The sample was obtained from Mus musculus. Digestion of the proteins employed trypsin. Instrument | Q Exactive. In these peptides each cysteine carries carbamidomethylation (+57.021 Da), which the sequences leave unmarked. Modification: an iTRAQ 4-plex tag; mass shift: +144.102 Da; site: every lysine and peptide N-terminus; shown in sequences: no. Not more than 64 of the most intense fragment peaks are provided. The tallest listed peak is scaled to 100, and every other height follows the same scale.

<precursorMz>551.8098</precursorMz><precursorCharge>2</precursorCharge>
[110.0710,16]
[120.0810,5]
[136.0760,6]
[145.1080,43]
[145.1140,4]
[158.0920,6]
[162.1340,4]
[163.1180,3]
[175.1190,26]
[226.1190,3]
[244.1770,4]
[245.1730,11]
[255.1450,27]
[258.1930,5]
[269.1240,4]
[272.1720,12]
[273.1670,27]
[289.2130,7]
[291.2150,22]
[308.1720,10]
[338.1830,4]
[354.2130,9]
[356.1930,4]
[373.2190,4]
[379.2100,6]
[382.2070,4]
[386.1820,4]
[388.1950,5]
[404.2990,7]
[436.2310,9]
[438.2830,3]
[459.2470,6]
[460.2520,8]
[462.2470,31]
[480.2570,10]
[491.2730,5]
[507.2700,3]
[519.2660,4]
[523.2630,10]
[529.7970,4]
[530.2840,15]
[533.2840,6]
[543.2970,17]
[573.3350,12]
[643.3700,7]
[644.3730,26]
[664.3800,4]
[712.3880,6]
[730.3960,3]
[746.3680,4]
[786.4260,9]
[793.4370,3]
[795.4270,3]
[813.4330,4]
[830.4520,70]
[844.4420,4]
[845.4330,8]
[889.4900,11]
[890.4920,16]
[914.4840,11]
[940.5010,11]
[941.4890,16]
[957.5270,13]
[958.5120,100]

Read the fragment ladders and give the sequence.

The 2+ precursor ion, m/z 551.8098, has neutral mass 1101.605 Da.

The y ions, taken from the C-terminus, build up from water plus a proton (19.018):
y1 175.1190: +156.1012 = R
y2 272.1720: +97.0530 = P
y3 373.2190: +101.0470 = T
y4 460.2520: +87.0330 = S
y5 573.3350: +113.0830 = L/I
y6 644.3730: +71.0380 = A
y7 830.4520: +186.0790 = W
The whole peptide (MH+) lies 272.16 above the last y ion, matching Q with the terminal +144.10

From the N-terminus, the b series, with one proton (1.007) as its origin:
b1 273.1670: +272.1597 = Q with the terminal +144.10
b2 459.2470: +186.0800 = W
b3 530.2840: +71.0370 = A
b4 643.3700: +113.0860 = L/I
b5 730.3960: +87.0260 = S
The whole peptide (MH+ - H2O) lies 354.21 above the last b ion, matching a gap (residues unknown)

The match is QWALSTPR (calculated mass 1101.605 Da). The ladders do not distinguish L from I.

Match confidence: 99%
Assigned peaks:
175.12,y1
272.17,y2
373.22,y3
460.25,y4
573.34,y5
644.37,y6
830.45,y7
273.17,b1
459.25,b2
530.28,b3
643.37,b4
730.40,b5
158.09,y1-NH3
255.15,y2-NH3
356.19,y3-NH3
712.39,b5-H2O
813.43,b6-H2O
245.17,a1
543.30,precursor-NH3++
145.11,tag ion